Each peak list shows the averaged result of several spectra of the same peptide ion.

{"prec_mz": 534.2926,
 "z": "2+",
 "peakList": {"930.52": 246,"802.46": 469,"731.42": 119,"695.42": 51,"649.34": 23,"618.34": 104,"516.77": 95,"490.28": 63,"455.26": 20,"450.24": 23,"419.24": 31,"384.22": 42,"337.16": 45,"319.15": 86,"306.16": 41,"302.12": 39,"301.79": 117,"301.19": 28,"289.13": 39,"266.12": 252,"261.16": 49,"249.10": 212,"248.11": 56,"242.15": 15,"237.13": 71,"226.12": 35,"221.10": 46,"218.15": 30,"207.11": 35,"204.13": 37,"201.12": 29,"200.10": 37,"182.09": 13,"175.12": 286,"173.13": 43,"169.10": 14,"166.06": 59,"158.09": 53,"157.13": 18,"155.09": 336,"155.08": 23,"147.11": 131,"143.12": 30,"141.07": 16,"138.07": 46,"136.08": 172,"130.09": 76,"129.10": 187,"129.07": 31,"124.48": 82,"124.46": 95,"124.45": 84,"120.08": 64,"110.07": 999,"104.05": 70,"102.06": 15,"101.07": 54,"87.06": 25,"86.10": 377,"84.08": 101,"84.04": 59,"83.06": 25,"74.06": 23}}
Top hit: HQAIQALMR (very strong, 99%)
Modifications: none; Calculated mass: 1066.5706 Da; Bonds covered: 8 of 8; Source protein: Inner membrane protein YebZ (yebZ, P76278)
Interpreted peaks:
imm(Q-NH3): 84.04
imm(L/I): 86.10
imm(Q): 101.07
imm(M): 104.05
imm(H): 110.07
y1-NH3: 158.09
y1: 175.12
QA internal: 200.10
IQ internal: 242.15
b2-H2O: 248.11
b2-NH3: 249.10
b2: 266.12
y2-NH3: 289.13
y2: 306.16
b3-H2O: 319.15
b3: 337.16
AIQA internal: 384.22
y3: 419.24
b4: 450.24
y4: 490.28
y5: 618.34
b6: 649.34
y6: 731.42
y7: 802.46
y8: 930.52

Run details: Sample from Escherichia coli. Which fragmentation method? HCD.